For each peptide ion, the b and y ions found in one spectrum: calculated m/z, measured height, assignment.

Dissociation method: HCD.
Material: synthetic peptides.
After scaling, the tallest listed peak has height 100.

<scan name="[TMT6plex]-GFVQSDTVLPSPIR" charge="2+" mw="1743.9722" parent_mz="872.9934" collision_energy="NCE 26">
<Mz>175.119 287.192 385.256 434.260 472.288 533.328 569.341 661.387 682.425 748.419 781.493 863.446 882.541 964.494 997.568 1063.562 1084.600 1176.646 1212.658 1311.727 1360.731 1458.795 1570.868</Mz>
<intensity>40.0 22.0 13.0 44.0 4.0 52.0 59.0 32.0 26.0 11.0 8.0 100.0 92.0 9.0 8.0 26.0 18.0 47.0 21.0 14.0 9.0 5.0 6.0</intensity>
<assignment>"y1+" "b1+" "y3+" "b2+" "y4+" "b3+" "y5+" "b4+" "y6+" "b5+" "y7+" "b6+" "y8+" "b7+" "y9+" "b8+" "y10+" "b9+" "y11+" "y12+" "b11+" "y13+" "b13+"</assignment>
</scan>

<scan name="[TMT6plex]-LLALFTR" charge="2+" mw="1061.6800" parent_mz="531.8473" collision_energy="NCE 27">
<Mz>175.119 343.254 456.338 527.375 607.356 640.460 720.440 787.528 888.576</Mz>
<intensity>100.0 53.0 40.0 34.0 33.0 66.0 60.0 58.0 47.0</intensity>
<assignment>"y1+" "b1+" "b2+" "b3+" "y5+" "b4+" "y6+" "b5+" "b6+"</assignment>
</scan>

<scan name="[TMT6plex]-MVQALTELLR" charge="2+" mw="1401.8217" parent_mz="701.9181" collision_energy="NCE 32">
<Mz>175.119 361.211 401.287 460.279 588.338 659.375 772.459 943.557 1002.549 1042.625 1115.633</Mz>
<intensity>100.0 100.0 66.7 66.7 33.3 33.3 33.3 33.3 66.7 66.7 33.3</intensity>
<assignment>"y1+" "b1+" "y3+" "b2+" "b3+" "b4+" "b5+" "y8+" "b7+" "y9+" "b8+"</assignment>
</scan>

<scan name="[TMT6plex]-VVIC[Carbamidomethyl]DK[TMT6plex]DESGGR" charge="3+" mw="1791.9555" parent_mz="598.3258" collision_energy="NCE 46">
<Mz>175.119 232.140 289.162 329.239 376.194 428.307 489.264 505.237 541.391 546.778 587.357 620.263 626.793 644.870 683.335 701.422 732.869 816.449 977.521 1252.579 1365.663 1417.776</Mz>
<intensity>66.0 8.0 13.0 100.0 57.0 83.0 14.0 93.0 28.0 2.0 3.0 12.0 2.0 9.0 4.0 6.0 4.0 17.0 6.0 4.0 2.0 2.0</intensity>
<assignment>"y1+" "y2+" "y3+" "b1+" "y4+" "b2+" "y7++" "y5+" "b3+" "y8++" "b6++" "y6+" "y9++" "b7++" "y10++" "b4+" "y11++" "b5+" "y7+" "y9+" "y10+" "b8+"</assignment>
</scan>